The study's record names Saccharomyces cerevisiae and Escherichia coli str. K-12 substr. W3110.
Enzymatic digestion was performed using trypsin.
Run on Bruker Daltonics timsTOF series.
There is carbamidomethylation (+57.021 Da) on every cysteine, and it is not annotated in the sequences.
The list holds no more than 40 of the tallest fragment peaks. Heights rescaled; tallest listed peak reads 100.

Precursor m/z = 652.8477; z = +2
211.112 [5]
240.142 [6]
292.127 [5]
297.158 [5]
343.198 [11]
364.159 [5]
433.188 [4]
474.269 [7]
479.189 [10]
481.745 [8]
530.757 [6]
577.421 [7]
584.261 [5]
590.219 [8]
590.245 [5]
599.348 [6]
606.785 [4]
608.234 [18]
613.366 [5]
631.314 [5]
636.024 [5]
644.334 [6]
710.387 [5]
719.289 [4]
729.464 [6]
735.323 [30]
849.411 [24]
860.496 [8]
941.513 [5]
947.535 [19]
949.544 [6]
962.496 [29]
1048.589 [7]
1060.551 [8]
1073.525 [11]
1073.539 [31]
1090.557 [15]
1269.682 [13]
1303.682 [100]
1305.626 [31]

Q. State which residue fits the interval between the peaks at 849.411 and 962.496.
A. Taking the difference yields 113.085, in agreement with leucine or isoleucine (L/I), residue mass 113.084.

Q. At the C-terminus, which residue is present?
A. Lysine, written K.

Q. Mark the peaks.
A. 343.198 -> b3 | 364.159 -> y3 | 479.189 -> y4 | 481.745 -> y8++ | 590.219 -> y5-H2O | 608.234 -> y5 | 644.334 -> p-NH3++ | 719.289 -> y6-NH3 | 849.411 -> y7 | 941.513 -> b8 | 962.496 -> y8 | 1073.525 -> y9-NH3 | 1090.557 -> y9

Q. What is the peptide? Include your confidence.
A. TLQLIKEN(+0.98)GCK, probability 99%

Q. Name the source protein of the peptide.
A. Ribulose-phosphate 3-epimerase (rpe, P0AG09, Escherichia coli), residues 102 to 112.

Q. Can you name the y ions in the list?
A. y3, y4, y5, y7, y8 and y9.